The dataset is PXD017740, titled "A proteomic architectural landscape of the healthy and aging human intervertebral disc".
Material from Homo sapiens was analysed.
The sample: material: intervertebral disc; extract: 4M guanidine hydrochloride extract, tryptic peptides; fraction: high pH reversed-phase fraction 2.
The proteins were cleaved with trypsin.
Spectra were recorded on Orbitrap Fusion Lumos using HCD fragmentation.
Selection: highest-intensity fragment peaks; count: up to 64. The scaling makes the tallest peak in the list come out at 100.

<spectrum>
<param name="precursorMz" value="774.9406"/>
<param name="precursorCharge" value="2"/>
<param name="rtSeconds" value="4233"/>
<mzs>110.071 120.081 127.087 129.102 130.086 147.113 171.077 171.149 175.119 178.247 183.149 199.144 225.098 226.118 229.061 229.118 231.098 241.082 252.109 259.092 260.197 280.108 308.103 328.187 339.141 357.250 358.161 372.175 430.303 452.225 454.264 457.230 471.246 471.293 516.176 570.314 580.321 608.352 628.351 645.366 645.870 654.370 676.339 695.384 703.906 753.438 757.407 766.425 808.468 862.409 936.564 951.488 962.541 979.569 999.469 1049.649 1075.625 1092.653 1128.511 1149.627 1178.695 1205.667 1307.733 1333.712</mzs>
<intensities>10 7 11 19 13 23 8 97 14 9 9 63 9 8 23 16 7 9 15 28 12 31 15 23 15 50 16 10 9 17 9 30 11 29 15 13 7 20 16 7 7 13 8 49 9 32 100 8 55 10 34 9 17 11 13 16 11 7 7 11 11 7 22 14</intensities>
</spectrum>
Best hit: VVEELK(carb)LSHNPLK (fairly high, 90%)
Mods: carbamylation on K6; Chemical formula: C69H117N19O21; Calculated mass: 1547.8671 Da; Mass error: -0.3 ppm; Explained intensity: 60%; From protein: Chondroadherin (CHAD, O15335); Protein positions: 220-232
Fragment matches: {"H immonium": 110.071, "y1-H2O": 129.102, "y1-NH3": 130.086, "y1": 147.113, "a2": 171.149, "b2": 199.144, "internal SH": 225.098, "internal VE": 229.118, "internal EE-CO": 231.098, "internal EE-H2O": 241.082, "internal HN": 252.109, "internal EE": 259.092, "y2": 260.197, "b3": 328.187, "internal SHN": 339.141, "y3": 357.250, "internal VEE": 358.161, "internal EEL": 372.175, "internal LSHN": 452.225, "y4-NH3": 454.264, "b4": 457.230, "internal VEEL": 471.246, "y4": 471.293, "b5": 570.314, "y5": 608.352, "y6": 695.384, "p-NH3²⁺": 766.425, "y7": 808.468, "y8-NH3": 962.541, "y8": 979.569, "y9-NH3": 1075.625, "y9": 1092.653, "y11-NH3": 1333.712}